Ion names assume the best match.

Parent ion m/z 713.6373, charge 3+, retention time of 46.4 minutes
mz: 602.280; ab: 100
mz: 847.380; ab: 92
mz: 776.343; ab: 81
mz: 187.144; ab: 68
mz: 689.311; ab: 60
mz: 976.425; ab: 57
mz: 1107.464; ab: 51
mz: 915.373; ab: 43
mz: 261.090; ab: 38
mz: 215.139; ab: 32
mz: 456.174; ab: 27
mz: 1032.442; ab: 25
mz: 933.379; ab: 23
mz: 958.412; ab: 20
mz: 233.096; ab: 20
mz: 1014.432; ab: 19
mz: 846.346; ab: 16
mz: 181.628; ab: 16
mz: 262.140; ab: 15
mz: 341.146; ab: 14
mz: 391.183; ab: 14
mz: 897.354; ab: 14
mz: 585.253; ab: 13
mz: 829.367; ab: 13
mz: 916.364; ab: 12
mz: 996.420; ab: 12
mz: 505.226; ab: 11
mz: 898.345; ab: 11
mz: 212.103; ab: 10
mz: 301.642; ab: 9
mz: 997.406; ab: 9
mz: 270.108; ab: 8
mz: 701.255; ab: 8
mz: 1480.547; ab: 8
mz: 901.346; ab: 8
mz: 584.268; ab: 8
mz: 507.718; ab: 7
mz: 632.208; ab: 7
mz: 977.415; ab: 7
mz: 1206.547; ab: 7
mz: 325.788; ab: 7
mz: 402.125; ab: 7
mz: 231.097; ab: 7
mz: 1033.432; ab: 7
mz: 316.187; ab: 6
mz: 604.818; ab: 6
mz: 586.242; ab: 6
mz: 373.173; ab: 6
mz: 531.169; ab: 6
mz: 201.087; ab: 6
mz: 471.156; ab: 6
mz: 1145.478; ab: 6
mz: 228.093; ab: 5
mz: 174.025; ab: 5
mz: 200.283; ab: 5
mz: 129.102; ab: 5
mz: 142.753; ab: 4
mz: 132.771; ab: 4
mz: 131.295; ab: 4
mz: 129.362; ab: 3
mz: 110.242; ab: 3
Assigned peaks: 129.102 -> y1-H2O+, 187.144 -> a2+, 201.087 -> EA internal, 212.103 -> PN internal, 215.139 -> b2+, 231.097 -> TE internal, 233.096 -> ME-CO internal, 261.090 -> ME internal, 262.140 -> y2+, 301.642 -> y5++, 316.187 -> b3+, 341.146 -> PNE internal, 373.173 -> y3-H2O+, 391.183 -> y3+, 402.125 -> GDND internal, 456.174 -> PNED internal, 505.226 -> y4+, 584.268 -> y5-H2O+, 585.253 -> y5-NH3+, 602.280 -> y5+, 689.311 -> y6+, 776.343 -> y7+, 829.367 -> y8-H2O+, 846.346 -> b8+, 847.380 -> y8+, 915.373 -> b9-H2O+, 916.364 -> b9-NH3+, 933.379 -> b9+, 958.412 -> y9-H2O+, 976.425 -> y9+, 1014.432 -> b10-H2O+, 1032.442 -> b10+, 1107.464 -> y10+, 1145.478 -> b11-H2O+
Best match: TLTEGDNDSVMEASSPNEDK 99%
Mods: none | Intensity explained: 83% | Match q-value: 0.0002 | Stretches of unproven order: T1-L2, E4-D8, D19-K20

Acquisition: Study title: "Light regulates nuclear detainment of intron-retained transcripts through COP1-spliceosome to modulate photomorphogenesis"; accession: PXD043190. This one is from Arabidopsis thaliana. Recorded for this sample: genotype: DCS3 overexpression (HA tag); treatment: immunoprecipitation bait DCS3 (HA tag). enzyme=trypsin. Tandem mass spectra were obtained on Orbitrap Fusion by means of HCD fragmentation.